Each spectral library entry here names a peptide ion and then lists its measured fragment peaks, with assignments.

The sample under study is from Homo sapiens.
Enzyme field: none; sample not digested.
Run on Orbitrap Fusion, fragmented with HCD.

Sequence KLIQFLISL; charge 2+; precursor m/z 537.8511
84.044 6 imm Q-NH3
84.081 41 imm K-NH3
86.096 96 imm L/I
120.081 12 imm F
129.102 31
132.102 44 y1
167.056 6
173.129 23
173.485 11
197.165 7
201.124 15 y2-H2O
219.134 98 y2
242.150 9 internal IQ
261.161 4 internal FL
276.135 4 internal QF
299.062 17
301.060 13
332.219 6 y3
337.261 5 b3-H2O
355.234 5 internal LIQ
355.271 10 b3
389.219 14 internal IQF
417.036 5
472.303 10 b8^2
483.330 11 b4
502.303 6 internal LIQF
505.106 8
516.027 5
521.138 8
526.633 4
592.372 5 y5
613.372 5 b5-NH3
630.399 20 b5
715.489 5 a6
726.455 4 b6-NH3
743.482 40 b6
828.573 4 a7
856.566 100 b7
925.588 5 b8-H2O
943.598 21 b8
Probability correct: 0.99

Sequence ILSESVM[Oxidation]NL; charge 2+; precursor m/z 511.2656
86.096 100 imm L/I
87.055 6 imm N
132.102 12 y1
166.087 6
175.087 15
187.108 5 internal SV
199.181 30 a2
200.140 4
201.124 4 internal LS
212.092 5
217.082 5 internal SE
227.176 21 b2
229.119 8 y2-NH3
246.145 20 y2
262.086 6 internal M[Oxidation]N
263.070 6
286.104 9 internal SES-H2O
304.115 4 internal SES
312.156 4
376.155 6 y3-NH3
385.173 5
388.698 4
393.181 16 y3
443.251 4 b4
445.719 7
446.212 7
488.759 4
502.260 10 prec-H2O^2
559.358 7
579.282 4 y5
611.341 7 b6-H2O
629.351 8 b6
674.384 9
758.376 6 b7-H2O
776.387 14 b7
795.356 14 y7
809.415 5
873.405 4 b8-NH3
890.430 11 b8
891.416 23 y8-NH3
Probability correct: 0.99

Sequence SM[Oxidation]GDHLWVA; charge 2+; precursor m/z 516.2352
84.081 7
86.096 29 imm L/I
90.055 15 y1
110.071 20 imm H
129.102 9
130.065 35
136.039 8
143.081 8
154.050 22
159.092 53 imm W
189.123 34 y2
200.139 10
228.135 9
235.075 11 b2
292.104 7
310.115 21 internal GDH
390.178 9
408.179 18
422.177 27 b7^2
423.199 14 internal GDHL
457.714 46
457.760 11
462.706 8 b8-H2O^2
471.711 100 b8^2
480.184 12 b5-CH4SO
507.230 7 prec-H2O^2
544.182 20 b5
565.277 7
593.268 12 b6-CH4SO
609.279 12
629.272 13 a6
657.266 36 b6
708.346 9
779.347 9 b7-CH4SO
797.394 9 y7
804.464 9
813.355 14
815.350 11 a7
843.345 86 b7
942.413 18 b8
Probability correct: 0.99